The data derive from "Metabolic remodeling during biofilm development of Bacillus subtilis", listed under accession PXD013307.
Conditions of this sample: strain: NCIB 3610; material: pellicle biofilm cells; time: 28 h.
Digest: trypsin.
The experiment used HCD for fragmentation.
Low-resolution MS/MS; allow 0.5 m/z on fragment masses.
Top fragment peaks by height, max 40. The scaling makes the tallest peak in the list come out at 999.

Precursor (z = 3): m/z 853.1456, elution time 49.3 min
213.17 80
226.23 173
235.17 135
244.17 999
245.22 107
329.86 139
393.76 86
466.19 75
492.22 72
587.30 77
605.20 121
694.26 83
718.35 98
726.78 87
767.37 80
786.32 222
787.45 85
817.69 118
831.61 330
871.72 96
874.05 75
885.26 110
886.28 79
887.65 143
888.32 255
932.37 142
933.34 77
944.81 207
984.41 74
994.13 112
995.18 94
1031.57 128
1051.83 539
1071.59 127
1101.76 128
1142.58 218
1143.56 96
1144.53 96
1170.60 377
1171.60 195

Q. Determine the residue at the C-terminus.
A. K = lysine.

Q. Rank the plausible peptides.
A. RVMEAAQVVSVPHEQLIVDVIPK
Reliability: 99%

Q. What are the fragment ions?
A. 244.17 = y2+, 1051.83 = b19++, 1170.60 = b11+, 831.61 = b15++, 888.32 = b16++, 786.32 = b7+, 1142.58 = y21-H2O++ or a11+, 944.81 = b17++, 1171.60 = b11+ isotope, 329.86 = b6++, 1071.59 = b10+, 994.13 = b18++, 393.76 = b7++, 767.37 = b14++, 587.30 = b5+, 984.41 = b9+

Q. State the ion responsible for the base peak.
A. For m/z 244.17, the assignment is y2+: the last 2 residues (PK), charge 1+.

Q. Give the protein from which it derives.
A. Cell division protein FtsA (ftsA, P28264), residues 109 to 131.

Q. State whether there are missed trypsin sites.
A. 1, C-terminal to R1.

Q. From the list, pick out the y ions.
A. y2.